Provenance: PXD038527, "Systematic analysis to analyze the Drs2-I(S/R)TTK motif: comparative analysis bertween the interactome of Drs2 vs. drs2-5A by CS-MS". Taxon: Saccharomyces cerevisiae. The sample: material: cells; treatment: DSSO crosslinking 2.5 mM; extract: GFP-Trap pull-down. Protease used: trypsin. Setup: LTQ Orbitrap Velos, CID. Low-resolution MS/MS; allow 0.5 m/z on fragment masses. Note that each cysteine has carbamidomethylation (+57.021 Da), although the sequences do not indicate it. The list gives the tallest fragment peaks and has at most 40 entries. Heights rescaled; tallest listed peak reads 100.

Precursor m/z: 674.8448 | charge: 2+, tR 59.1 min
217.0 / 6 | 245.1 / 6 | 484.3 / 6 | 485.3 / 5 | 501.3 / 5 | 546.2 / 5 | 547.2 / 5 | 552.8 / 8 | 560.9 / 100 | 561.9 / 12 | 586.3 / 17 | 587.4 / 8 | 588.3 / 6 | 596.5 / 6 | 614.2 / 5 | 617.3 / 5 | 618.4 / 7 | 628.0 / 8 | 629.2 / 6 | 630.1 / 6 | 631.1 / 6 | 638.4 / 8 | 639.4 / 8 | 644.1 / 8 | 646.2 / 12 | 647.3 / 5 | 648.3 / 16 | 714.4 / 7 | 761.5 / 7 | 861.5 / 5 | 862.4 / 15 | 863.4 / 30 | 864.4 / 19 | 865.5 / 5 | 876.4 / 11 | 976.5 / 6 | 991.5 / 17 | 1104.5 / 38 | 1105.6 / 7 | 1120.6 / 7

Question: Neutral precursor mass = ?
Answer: The m/z less the proton mass (1.00728), all multiplied by 2, is 1347.675 Da.

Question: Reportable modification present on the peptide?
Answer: None to report.

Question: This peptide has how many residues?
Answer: A total of 11 residues.

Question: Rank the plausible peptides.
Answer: IMLDDIFQEPK
Confidence in the match: 99%

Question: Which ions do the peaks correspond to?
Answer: 501.3 = y4; 648.3 = y5; 761.5 = y6; 876.4 = y7; 991.5 = y8; 1104.5 = y9; 552.8 = y9(2+); 618.4 = y10(2+); 245.1 = b2; 588.3 = b5; 976.5 = b8; 484.3 = y4-17

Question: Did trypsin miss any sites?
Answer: Zero missed sites.

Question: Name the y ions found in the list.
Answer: y4, y5, y6, y7, y8, y9 and y10.

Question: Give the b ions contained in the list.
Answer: b2, b5 and b8.

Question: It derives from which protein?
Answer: GTPase-activating protein GYP6 (GYP6, P32806), residues 156 to 166.